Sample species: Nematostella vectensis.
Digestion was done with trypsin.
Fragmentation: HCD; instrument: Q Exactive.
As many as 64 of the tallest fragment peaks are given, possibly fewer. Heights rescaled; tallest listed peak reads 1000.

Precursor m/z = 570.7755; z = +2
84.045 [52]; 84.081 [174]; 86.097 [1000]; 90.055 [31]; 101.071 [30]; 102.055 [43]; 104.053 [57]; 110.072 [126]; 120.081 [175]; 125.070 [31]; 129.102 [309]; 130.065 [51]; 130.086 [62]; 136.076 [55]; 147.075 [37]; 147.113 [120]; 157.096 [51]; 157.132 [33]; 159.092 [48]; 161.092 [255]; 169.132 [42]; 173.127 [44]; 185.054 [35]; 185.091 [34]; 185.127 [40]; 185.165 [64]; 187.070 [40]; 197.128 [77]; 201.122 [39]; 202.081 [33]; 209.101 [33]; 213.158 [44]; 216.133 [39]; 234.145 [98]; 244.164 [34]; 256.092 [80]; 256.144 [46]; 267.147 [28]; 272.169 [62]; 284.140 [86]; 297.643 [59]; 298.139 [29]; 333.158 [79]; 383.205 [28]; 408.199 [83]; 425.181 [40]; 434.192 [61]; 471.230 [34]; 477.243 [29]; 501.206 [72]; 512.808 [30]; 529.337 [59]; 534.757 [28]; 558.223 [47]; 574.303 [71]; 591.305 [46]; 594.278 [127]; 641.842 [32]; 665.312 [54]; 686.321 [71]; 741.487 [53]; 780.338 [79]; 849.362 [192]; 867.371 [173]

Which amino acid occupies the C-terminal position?
Alanine [A].

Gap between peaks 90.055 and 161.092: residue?
Measured gap 71.037 versus residue mass 71.037: a match to alanine (A).

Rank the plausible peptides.
* HAQAWADSLAA: 99%

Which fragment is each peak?
L/I immonium 86.10, y2 161.09, b8-H2O 849.36, b8 867.37, b5 594.28, H immonium 110.07, b4 408.20, b7 780.34, b6 2+ 333.16, b8 2+ 434.19, b5 2+ 297.64, b6 665.31, Q-NH3 immonium 84.05, W immonium 159.09, int(SL-CO) 173.13, int(AD) 187.07, b8-H2O 2+ 425.18, int(LA) 185.13, int(SL) 201.12, b2 209.10, int(LA-CO) 157.13, y1 90.06, Q immonium 101.07

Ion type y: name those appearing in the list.
y1 and y2.

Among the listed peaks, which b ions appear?
b2, b4, b5, b6, b7 and b8.